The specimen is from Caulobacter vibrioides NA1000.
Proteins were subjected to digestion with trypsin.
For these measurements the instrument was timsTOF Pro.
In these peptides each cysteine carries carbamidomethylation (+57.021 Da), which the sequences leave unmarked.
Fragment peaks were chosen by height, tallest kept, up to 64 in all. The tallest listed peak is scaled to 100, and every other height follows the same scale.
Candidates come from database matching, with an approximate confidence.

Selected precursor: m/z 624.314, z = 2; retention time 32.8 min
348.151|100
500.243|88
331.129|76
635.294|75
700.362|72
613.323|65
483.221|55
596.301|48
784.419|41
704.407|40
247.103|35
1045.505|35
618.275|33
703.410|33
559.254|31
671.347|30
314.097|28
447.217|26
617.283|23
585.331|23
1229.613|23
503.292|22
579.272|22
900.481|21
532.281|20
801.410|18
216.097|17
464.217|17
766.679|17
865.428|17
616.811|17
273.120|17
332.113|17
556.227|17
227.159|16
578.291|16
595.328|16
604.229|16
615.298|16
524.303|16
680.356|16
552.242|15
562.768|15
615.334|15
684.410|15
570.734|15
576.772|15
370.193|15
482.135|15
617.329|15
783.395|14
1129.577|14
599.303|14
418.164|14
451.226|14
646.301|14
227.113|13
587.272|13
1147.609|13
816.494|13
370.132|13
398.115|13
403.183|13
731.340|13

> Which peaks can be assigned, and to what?
216.097 is int TN, 247.103 is y2+, 273.120 is b3+, 331.129 is y3-NH3+, 348.151 is y3+, 370.132 is b4-NH3+, 447.217 is y4+, 483.221 is b5-NH3+, 500.243 is b5+, 585.331 is a6+, 595.328 is b6-H2O+, 596.301 is b6-NH3+, 613.323 is b6+, 615.298 is precursor-H2O++, 617.283 is y6-H2O+, 618.275 is y6-NH3+, 635.294 is y6+, 700.362 is b7+, 783.395 is b8-H2O+, 801.410 is b8+, 900.481 is b9+, 1045.505 is y10-NH3+

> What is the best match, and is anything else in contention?
NASNLISTVTNN
How sure: 99%

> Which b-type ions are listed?
b3, b5, b6, b7, b8 and b9.

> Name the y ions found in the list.
y2, y3, y4 and y6.

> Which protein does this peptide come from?
TonB-dependent outer membrane receptor (CCNA_01155, A0A0H3C8S1), residues 791 to 802.